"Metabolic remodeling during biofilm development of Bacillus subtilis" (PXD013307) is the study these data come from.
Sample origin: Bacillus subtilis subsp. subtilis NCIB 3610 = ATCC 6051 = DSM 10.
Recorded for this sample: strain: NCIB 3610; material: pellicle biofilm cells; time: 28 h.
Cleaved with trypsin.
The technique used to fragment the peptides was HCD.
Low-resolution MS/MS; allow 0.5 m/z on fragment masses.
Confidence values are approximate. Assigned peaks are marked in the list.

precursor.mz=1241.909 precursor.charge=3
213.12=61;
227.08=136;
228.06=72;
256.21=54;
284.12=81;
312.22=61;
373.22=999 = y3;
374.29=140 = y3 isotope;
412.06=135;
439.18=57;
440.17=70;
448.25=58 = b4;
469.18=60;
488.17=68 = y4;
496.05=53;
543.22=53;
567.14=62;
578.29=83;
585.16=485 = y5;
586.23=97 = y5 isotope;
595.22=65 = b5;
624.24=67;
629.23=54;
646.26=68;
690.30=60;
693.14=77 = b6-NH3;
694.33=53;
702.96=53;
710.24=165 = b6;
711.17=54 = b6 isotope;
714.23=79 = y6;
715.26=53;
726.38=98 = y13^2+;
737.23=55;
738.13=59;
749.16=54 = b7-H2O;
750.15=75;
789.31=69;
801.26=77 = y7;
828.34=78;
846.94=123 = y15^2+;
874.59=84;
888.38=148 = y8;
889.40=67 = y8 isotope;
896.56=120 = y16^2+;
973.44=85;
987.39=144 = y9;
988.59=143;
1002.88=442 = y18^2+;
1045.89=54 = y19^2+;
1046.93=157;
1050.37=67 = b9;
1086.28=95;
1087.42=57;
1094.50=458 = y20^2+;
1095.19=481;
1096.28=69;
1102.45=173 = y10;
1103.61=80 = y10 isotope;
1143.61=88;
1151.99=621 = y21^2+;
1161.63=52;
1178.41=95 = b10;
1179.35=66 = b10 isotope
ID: FGENM(+15.99)DGPWQMINPSPDVQLHVIDVSSEPDPEK 0.99
Formula: C162H243N41O56S2; Bonds covered: 20 of 32; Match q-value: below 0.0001; Precursor neutral mass: 3722.705 Da